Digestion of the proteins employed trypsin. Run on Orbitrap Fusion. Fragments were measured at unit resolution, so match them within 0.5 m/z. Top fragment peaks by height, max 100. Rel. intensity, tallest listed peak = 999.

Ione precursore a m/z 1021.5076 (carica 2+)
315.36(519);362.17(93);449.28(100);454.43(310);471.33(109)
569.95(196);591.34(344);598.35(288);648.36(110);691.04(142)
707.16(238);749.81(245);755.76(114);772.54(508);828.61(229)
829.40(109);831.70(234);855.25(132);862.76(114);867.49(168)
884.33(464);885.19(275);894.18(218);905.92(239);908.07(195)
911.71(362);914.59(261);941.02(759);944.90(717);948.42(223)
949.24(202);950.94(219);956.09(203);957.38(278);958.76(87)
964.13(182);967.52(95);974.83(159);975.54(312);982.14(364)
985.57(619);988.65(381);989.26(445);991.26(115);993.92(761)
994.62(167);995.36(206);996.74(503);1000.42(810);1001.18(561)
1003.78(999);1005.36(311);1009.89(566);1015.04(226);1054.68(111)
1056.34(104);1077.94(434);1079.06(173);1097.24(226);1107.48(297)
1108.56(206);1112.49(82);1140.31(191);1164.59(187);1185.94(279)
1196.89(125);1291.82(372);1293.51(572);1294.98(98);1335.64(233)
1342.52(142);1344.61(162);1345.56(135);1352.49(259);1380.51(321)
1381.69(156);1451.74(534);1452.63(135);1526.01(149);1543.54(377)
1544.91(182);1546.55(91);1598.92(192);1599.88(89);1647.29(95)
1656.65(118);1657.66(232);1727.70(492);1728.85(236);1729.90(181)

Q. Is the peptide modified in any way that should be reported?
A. No, none to report.

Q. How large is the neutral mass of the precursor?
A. 2041.001 Da = 2 × (m/z − 1.00728).

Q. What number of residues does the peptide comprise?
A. Its length is 19 residues.

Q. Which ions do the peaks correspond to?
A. 1293.51 -> y12; 1451.74 -> b14; 315.36 -> y3; 772.54 -> y14²⁺; 1727.70 -> b16; 884.33 -> y8; 1543.54 -> y14; 591.34 -> y5; 1380.51 -> y13; 885.19 -> y8 isotope; 1352.49 -> b13; 1728.85 -> b16 isotope; 1335.64 -> b13-NH3; 1140.31 -> b11-H2O; 1381.69 -> y13 isotope; 1452.63 -> b14 isotope; 1656.65 -> y15; 471.33 -> a5

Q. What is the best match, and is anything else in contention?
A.
- GSQLIYSGQSHGHVFEPAK | 99%

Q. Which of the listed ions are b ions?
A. b13, b14 and b16.

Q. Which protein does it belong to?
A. Class II glutamine amidotransferase (PTZ04_04750, A0ABT5UKW5), residues 229 to 247 (shared; other genes: 1).